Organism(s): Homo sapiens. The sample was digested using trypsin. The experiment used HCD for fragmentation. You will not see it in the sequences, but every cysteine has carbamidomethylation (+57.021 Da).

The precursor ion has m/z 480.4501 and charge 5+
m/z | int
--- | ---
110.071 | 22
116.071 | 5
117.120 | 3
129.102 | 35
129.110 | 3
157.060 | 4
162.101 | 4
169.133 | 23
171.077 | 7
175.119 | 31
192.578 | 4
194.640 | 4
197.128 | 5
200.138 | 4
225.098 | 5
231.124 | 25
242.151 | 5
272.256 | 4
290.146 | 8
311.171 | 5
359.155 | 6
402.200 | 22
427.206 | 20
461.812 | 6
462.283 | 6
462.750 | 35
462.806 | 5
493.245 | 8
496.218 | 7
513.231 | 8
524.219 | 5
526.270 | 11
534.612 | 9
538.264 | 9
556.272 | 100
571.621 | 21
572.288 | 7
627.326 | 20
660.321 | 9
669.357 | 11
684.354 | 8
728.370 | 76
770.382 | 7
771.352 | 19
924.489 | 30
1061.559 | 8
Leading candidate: AKSDPGIQSTSHKHPVTTVHDR (confidence 99%)
Elemental formula: C101H164N34O34 | Theoretical neutral mass: 2397.2149 Da | Precursor mass error: -0.3 ppm | Bonds covered: 14 of 21 | Source protein: Uncharacterized protein C9orf43 (C9orf43, Q8TAL5) | Observed mass: 2397.214 Da | Residues the ladder does not order: A1-K2, S3-D4, P5-G6, S9-T10, S11-K13, P15-V16
Annotated peaks: 175.119 [y1], 290.146 [y2], 427.206 [y3], 526.270 [y4], 627.326 [y5], 728.370 [y6], 924.489 [y8], 462.750 [y8(2+)], 1061.559 [y9], 534.612 [y14(3+)], 200.138 [b2], 402.200 [b4], 556.272 [b6], 669.357 [b7], 493.245 [b10(2+)], 538.264 [b6-H2O], 169.133 [PV-CO internal], 197.128 [PV internal], 225.098 [SH internal], 242.151 [IQ internal], 462.283 [KHPV internal], 110.071 [immonium H]